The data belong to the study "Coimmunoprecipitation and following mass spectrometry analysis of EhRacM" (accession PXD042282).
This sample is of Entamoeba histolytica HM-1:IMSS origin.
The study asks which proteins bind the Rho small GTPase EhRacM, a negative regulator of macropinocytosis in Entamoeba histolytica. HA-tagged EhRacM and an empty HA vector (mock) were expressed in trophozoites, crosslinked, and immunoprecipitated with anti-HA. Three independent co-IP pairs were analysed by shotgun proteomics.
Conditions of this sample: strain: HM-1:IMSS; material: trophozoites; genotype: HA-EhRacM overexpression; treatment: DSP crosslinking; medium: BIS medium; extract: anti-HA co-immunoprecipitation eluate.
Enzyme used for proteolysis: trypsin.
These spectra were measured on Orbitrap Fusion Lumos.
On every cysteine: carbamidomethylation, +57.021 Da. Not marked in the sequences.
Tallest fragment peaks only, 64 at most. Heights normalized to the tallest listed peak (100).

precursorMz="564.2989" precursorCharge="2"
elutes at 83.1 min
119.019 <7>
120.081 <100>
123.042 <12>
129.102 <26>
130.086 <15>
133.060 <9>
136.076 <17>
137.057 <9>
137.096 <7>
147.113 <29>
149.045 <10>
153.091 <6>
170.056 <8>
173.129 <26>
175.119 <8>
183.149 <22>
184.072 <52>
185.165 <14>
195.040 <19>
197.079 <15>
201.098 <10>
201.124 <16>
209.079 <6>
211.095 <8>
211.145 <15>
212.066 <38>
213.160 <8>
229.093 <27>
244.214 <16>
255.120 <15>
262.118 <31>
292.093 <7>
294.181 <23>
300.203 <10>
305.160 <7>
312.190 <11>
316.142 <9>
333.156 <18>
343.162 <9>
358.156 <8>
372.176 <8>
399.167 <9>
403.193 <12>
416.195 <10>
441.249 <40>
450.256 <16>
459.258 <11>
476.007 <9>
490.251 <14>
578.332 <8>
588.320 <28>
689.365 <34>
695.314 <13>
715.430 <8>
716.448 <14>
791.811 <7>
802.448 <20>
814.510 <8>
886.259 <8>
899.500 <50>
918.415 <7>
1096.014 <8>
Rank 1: NNPLTFFFK (confident)
Mods: none | Precursor error: +1.9 ppm | Explained intensity: 49% | Bonds covered: 7 of 8 | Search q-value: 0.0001 | Observed mass: 1126.583 Da | Stretches of unproven order: none
Fragment matches: {"y1": 147.113, "y2": 294.181, "y3": 441.249, "y4": 588.320, "y5": 689.365, "y6": 802.448, "y7": 899.500, "y7^2": 450.256, "b2": 229.093, "y1-18": 129.102, "y1-17": 130.086, "b2-17": 212.066, "a2": 201.098, "int PL-28": 183.149, "int PL": 211.145, "int PLT": 312.190, "int PLTF": 459.258, "Imm-F": 120.081}